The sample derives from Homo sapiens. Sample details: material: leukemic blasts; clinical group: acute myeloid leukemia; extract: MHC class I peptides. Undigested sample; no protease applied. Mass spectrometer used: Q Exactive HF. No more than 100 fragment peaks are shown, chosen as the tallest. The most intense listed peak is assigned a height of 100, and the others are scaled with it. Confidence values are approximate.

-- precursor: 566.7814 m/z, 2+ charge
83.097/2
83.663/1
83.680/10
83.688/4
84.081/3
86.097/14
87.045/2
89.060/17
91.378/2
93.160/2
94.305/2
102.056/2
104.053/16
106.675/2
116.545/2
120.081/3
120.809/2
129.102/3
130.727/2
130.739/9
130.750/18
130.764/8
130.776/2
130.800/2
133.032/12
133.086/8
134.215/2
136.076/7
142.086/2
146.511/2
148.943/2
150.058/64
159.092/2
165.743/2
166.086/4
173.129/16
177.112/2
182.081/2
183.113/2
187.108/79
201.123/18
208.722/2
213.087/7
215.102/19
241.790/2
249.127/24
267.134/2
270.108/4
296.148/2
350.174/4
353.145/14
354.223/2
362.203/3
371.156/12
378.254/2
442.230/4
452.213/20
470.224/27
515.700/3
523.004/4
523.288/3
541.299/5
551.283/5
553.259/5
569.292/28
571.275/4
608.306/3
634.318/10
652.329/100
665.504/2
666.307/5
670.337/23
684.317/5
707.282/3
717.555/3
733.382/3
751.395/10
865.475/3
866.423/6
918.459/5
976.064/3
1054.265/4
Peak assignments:
150.06	y1
249.13	y2
350.17	y3
918.46	y9
215.10	b2
684.32	b7
666.31	b7-H2O
866.42	b9-H2O
187.11	a2
270.11	int(PDG)
371.16	int(PDGT)
470.22	int(PDGTV)
569.29	int(PDGTVV)
104.05	Imm-M
Matches:
1) DVPDGTVVTVM (99%)
Chemical formula: C48H81N11O18S; Calculated mass: 1131.5482 Da; Precursor mass error: +0.1 ppm; Matched intensity: 40%; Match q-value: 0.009; Protein's organism: Homo sapiens